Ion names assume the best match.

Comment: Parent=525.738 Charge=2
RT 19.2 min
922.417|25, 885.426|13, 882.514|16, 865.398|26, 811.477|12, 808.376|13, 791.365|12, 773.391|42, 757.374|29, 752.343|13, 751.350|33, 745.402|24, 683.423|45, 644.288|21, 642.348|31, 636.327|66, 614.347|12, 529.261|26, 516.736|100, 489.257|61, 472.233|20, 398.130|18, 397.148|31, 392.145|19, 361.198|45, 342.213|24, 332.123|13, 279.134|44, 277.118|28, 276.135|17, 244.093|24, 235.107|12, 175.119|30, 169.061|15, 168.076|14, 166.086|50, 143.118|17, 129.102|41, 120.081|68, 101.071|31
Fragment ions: 101.07 -> a1, 120.08 -> immonium F, 168.08 -> b2-H2O, 169.06 -> b2-NH3, 175.12 -> y1, 276.14 -> int. FQ, 361.20 -> y2, 397.15 -> b5-H2O, 398.13 -> b5-NH3, 472.23 -> y3-NH3, 489.26 -> y3, 516.74 -> parent-H2O++, 636.33 -> y4, 751.35 -> y5, 808.38 -> y6, 865.40 -> y7, 922.42 -> y8
First choice: QGGGDFQWR - very likely, 90%
Molecular formula: C46H63N15O14
Monoisotopic mass: 1049.4679 Da
Matched intensity: 52%
Bonds covered: 8 of 8
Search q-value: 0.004
Protein match: Uncharacterized protein (SAMN02745219_02172, A0A1M6I0Q8)
Protein positions: 64-72

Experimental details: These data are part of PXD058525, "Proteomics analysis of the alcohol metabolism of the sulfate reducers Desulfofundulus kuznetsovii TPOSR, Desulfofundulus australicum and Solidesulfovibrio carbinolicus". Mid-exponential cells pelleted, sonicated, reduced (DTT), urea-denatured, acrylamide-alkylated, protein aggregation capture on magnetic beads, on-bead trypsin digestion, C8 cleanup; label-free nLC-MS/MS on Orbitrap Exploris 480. Enzyme: trypsin. Acquisition details: instrument Orbitrap Exploris 480, fragmentation HCD.